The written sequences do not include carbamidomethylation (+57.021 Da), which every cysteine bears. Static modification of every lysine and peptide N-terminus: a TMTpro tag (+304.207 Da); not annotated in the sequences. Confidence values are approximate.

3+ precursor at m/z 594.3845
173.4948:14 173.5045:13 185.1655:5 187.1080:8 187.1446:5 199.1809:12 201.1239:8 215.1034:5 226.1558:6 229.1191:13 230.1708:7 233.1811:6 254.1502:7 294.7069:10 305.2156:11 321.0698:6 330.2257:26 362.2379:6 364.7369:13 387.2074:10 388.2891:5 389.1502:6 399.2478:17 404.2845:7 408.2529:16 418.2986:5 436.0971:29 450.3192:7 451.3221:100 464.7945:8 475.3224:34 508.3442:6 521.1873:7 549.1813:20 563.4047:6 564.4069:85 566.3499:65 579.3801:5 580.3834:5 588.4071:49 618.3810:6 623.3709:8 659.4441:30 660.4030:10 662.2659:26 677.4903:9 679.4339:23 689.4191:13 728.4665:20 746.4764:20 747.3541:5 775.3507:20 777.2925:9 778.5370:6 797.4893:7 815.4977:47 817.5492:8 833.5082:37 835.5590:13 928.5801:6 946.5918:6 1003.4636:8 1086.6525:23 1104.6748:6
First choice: GIIASSIGTILK (prob. 99%)
Modified residues: only the fixed ones | Source protein: CTP synthase 2 (Ctps2, P70303) | Organism: Mus musculus | Stretches of unproven order: none
Ion assignments:
mz,ion
451.3221,y1
564.4069,y2
677.4903,y3
778.5370,y4
835.5590,y5
362.2379,b1
475.3224,b2
588.4071,b3
659.4441,b4
746.4764,b5
833.5082,b6
946.5918,b7
817.5492,y5-H2O
728.4665,b5-H2O
815.4977,b6-H2O
928.5801,b7-H2O
1086.6525,b9-H2O
201.1239,internal-SI
305.2156,tag ion

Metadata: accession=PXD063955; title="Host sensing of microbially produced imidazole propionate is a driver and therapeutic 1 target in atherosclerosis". The sample was prepared from Mus musculus. Digest: trypsin. MS2 spectra: HCD, acquired on Orbitrap Fusion.